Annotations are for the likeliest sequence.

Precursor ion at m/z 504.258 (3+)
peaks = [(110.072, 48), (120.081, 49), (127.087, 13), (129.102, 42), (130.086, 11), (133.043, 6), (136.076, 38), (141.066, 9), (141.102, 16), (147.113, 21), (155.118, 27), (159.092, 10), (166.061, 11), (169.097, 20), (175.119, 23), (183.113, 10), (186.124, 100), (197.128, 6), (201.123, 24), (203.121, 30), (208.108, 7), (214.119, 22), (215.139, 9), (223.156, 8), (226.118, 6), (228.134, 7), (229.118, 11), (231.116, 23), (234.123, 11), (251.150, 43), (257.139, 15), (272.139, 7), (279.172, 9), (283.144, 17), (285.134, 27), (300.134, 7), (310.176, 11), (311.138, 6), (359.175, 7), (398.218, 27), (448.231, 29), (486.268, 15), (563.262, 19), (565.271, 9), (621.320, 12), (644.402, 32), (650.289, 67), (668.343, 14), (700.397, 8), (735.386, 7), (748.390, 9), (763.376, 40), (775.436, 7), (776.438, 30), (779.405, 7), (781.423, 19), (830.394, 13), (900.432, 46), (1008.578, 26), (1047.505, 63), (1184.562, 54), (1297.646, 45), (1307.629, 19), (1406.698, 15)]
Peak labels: 175.119 y1 +R, 448.231 y3 +LC(cam), 563.262 y4 +D, 650.289 y5 +S, 763.376 y6 +L, 900.432 y7 +H, 1047.505 y8 +F, 1184.562 y9 +H, 1297.646 y10 +L, 214.119 b2 +NV, 748.390 b6, 310.176 b3-NH3, 186.124 a2, 183.113 internal LS-H2O, 201.123 internal LS, 223.156 internal LH-CO, 229.118 internal DL, 251.150 internal LH, 257.139 internal HF-CO, 285.134 internal HF, 398.218 internal LHF, 110.072 Imm-H, 120.081 Imm-F, 133.043 Imm-C(cam)
Leading candidate: NVLHFHLSDLC(cam)R (very strong)
PTMs: carbamidomethylation on C11
Calculated mass: 1509.7511 Da
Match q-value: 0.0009
Protein: Beta-hexosaminidase (NEMVEDRAFT_v1g248668, A7T3N0)
Organism: Nematostella vectensis
Measured neutral mass: 1509.752 Da
Specificity: one end was not made by the enzyme

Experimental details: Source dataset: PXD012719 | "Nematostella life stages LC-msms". The sample analysed here came from Nematostella vectensis. Digestion enzyme: trypsin. For these measurements the instrument was Q Exactive. Note that fragments of known charge are reported as if singly charged.